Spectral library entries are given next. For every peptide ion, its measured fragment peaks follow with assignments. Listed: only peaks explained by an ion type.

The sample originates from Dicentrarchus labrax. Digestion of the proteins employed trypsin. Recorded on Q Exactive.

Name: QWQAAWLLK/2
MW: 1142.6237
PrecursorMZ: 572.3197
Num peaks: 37
84.045 384 imm Q-NH3
84.081 266 imm K-NH3
86.097 999 imm L/I
101.071 411 a1
129.102 359 y1-H2O
130.086 391 y1-NH3
147.113 566 y1
159.092 452 imm W
199.180 73 internal LL-CO
200.103 66 internal QA
227.175 132 internal LL
242.186 85 y2-H2O
258.124 180 internal AW
260.197 491 y2
271.140 54 internal QAA
287.150 259 a2
297.134 199 b2-H2O
298.119 273 b2-NH3
300.171 109 internal WL
315.145 139 b2
329.161 226 internal AAW
371.208 111 internal AWL
373.281 234 y3
425.192 127 b3-H2O
426.177 323 b3-NH3
442.245 160 internal AAWL
496.231 102 b4-H2O
497.212 179 b4-NH3
559.361 220 y4
563.314 231 precursor-H2O++
567.267 245 b5-H2O
630.397 206 y5
701.435 399 y6
753.347 231 b6-H2O
812.466 205 y7-NH3
829.491 160 y7
866.430 180 b7-H2O
How sure: near certain, 99%

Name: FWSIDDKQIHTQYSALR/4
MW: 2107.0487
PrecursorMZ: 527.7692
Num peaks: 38
158.092 39 y1-NH3
159.092 574 imm W
173.129 999 internal SI-CO
175.119 256 y1
201.123 155 internal SI
230.114 47 internal TQ
244.129 46 internal DK
246.124 40 internal WS-CO
251.150 66 internal IH
274.119 67 internal WS
288.203 40 y2
306.160 359 a2
334.155 133 b2
359.156 40 internal DDK
359.240 85 y3
372.188 42 internal DKQ
446.272 189 y4
479.247 85 y8-H2O++
487.215 61 internal DDKQ
488.255 69 y8++
600.306 73 y10-NH3++
609.335 347 y5
672.871 59 y11++
673.374 78 y11++ 13C
720.367 48 y6-NH3
730.385 67 y12++
737.398 225 y6
778.892 66 y13-H2O++
779.393 86 y13-NH3++
787.899 184 y13++
820.430 43 y7-H2O
838.442 473 y7
887.955 58 y15++
957.491 75 y8-H2O
975.500 396 y8
1088.584 185 y9
1216.642 65 y10
1217.647 69 y10 13C
How sure: near certain, 99%

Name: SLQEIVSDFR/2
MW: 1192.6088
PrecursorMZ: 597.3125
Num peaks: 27
84.045 291 imm E-H2O
86.097 999 imm L/I
88.040 37 imm D
101.071 533 imm Q
102.055 72 imm E
120.081 357 imm F
158.092 47 y1-NH3
173.128 933 a2
175.119 202 y1
201.123 265 b2
240.098 68 internal QE-H2O
242.150 87 internal LQ
258.108 168 internal QE
305.161 40 y2-NH3
322.187 961 y2
329.182 102 b3
371.192 62 internal LQE
437.214 77 y3
458.226 108 b4
488.248 100 y8-H2O++
524.246 322 y4
623.314 467 y5
736.398 331 y6
847.433 43 y7-H2O
865.440 322 y7
976.470 66 y8-NH3
993.501 63 y8
How sure: near certain, 99%

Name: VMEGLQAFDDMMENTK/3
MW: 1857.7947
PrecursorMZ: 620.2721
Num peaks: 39
129.102 361 y1-H2O
130.086 127 y1-NH3
143.118 103 internal GL-CO
147.113 251 y1
171.113 118 internal GL
187.071 176 internal EG
191.118 282 internal AF-CO
203.121 637 a2
216.098 141 internal NT
219.113 125 internal AF
231.061 105 internal DD
231.116 189 b2
235.108 98 internal FD-CO
242.150 148 internal LQ
248.160 281 y2
261.090 334 internal ME
263.103 332 internal FD
299.172 242 internal GLQ
300.155 194 internal EGL
318.112 363 internal MEG
345.176 108 y3-NH3
362.203 528 y3
378.129 219 internal FDD
417.180 181 b4
473.237 316 y4-H2O
491.246 510 y4
502.270 225 a5
530.266 246 b5
622.286 999 y5
658.323 227 b6
729.359 199 b7
735.322 112 y6-H2O
753.328 268 y6
868.355 567 y7
965.366 125 y8-H2O
983.380 681 y8
1112.440 116 y9-H2O
1130.452 226 y9
1201.481 176 y10
How sure: near certain, 99%